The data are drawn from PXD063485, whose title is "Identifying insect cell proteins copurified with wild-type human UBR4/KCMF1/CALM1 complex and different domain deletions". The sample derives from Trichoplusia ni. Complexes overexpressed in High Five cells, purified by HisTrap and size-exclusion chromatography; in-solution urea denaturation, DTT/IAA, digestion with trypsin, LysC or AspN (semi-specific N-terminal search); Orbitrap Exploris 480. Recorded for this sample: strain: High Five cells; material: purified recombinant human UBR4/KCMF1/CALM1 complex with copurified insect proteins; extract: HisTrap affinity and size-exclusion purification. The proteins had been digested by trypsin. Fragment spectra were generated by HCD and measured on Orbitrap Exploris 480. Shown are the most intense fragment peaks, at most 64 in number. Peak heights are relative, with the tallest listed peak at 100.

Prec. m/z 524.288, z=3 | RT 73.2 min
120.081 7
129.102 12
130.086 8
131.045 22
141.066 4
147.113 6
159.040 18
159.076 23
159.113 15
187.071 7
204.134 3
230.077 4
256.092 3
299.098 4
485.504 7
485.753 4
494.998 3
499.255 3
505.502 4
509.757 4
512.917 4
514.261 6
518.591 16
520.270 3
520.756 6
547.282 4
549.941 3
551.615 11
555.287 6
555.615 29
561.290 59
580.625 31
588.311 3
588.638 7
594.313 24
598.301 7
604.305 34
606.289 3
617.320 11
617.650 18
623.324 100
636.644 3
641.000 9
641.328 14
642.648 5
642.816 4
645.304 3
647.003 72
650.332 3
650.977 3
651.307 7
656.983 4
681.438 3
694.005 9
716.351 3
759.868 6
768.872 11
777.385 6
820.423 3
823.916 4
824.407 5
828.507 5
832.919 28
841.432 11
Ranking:
1) QGRILLFHWSEGK (confidence 0.90)
PTMs: none | Theoretical neutral mass: 1569.8416 Da | Matched intensity: 6% | Protein: DNA damage-binding protein 1 (LOC113492460, A0A7E5VBV3) | Organism: Trichoplusia ni
What each peak is:
- y_1 +K, 147.11
- y_2 +G, 204.13
- y_5 +WSE, 606.29
- b_6, 681.44
- b_7 +F, 828.51
- y_1-H2O, 129.10
- y_1-NH3, 130.09
- Imm-F, 120.08